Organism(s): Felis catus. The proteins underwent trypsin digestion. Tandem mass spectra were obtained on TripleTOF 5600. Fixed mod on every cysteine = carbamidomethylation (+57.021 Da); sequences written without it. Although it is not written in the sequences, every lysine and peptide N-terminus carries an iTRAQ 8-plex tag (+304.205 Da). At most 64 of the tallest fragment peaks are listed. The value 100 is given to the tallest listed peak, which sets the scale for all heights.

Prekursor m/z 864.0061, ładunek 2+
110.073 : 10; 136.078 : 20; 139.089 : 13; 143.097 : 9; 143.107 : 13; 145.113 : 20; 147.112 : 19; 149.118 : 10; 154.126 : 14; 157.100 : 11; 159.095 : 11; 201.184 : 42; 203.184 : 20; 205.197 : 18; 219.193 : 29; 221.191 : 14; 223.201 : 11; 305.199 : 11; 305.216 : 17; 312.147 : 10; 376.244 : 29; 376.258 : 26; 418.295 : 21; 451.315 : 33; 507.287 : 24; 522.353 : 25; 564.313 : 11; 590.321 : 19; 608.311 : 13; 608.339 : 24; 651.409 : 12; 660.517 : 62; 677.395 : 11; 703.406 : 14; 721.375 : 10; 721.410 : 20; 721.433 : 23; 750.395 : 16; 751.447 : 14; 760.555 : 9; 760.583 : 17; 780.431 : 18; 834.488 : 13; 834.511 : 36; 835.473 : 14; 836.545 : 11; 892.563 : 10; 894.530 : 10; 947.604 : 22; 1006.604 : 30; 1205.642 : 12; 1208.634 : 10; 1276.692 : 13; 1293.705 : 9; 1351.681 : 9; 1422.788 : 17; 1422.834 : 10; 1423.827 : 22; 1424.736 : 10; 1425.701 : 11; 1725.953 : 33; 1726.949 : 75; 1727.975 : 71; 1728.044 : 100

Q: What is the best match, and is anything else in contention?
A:
* AMTILLEEAK (0.99)

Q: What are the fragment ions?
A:
376.244 → b1
451.315 → y1
507.287 → b2
522.353 → y2
590.321 → b3-H2O
608.339 → b3
651.409 → y3
703.406 → b4-H2O
721.433 → b4
780.431 → y4
834.511 → b5
947.604 → b6
1006.604 → y6
1276.692 → b9

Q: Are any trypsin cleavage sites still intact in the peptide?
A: There are none.